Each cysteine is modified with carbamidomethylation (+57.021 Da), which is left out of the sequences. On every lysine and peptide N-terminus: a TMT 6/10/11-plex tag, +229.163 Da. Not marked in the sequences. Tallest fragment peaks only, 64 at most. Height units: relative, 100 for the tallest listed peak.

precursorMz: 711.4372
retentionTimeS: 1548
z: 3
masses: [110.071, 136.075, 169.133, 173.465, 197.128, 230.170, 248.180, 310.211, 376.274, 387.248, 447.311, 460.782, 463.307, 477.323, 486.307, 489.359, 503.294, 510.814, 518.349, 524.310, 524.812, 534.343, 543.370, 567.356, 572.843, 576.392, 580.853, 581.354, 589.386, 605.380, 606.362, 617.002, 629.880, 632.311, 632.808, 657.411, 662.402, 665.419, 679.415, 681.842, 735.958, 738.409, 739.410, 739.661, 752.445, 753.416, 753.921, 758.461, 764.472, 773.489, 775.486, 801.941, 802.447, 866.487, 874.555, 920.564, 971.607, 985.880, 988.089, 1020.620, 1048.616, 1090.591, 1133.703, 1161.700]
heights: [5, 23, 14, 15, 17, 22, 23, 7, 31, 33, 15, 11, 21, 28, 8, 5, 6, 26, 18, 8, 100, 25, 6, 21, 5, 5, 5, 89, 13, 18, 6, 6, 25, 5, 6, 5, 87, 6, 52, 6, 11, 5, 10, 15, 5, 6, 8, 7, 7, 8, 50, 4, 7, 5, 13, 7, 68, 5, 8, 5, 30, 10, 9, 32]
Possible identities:
1. KADFQLPVIGAASK	0.99
Theoretical neutral mass: 2131.2974 Da; Protein match: Hydrolase-like protein (CTHT_0049390, G0SB94); Protein's organism: Chaetomium thermophilum; Observed mass: 2131.290 Da; Stretches of unproven order: K1-D3
Matched peaks: b(5)++ 524.812; b(6)++ 581.354; y(5)+ 662.402; y(8)+ 971.607; b(8)++ 679.415; y(6)+ 775.486; b(3)++ 387.248; b(6)+ 1161.700; y(1)+ 376.274; b(5)+ 1048.616; b(7)++ 629.880; y(3)+ 534.343; tag ion 230.170; y(2)+ 463.307; y(4)+ 605.380; internal PV 197.128; internal PV-CO 169.133; y(7)+ 874.555; b(4)++ 460.782; b(9)++ 735.958; a(6)+ 1133.703; y(8)++ 486.307; b(3)+ 773.489; b(4)+ 920.564; internal LPV 310.211; b(10)++ 764.472; y(6)-NH3+ 758.461; b(6)-NH3++ 572.843; a(5)+ 1020.620

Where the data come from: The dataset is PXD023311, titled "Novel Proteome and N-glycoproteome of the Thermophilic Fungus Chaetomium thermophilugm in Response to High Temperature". Sample: Thermochaetoides thermophila. Experimental condition: strain: CGMCC 3.17990; material: mycelium; medium: CCM medium; time: 3 days growth; temperature: 30, 50 and 55 °C mixed in one TMT set; fraction: 6. Protease used: trypsin. Data were collected with HCD fragmentation on Q Exactive Plus.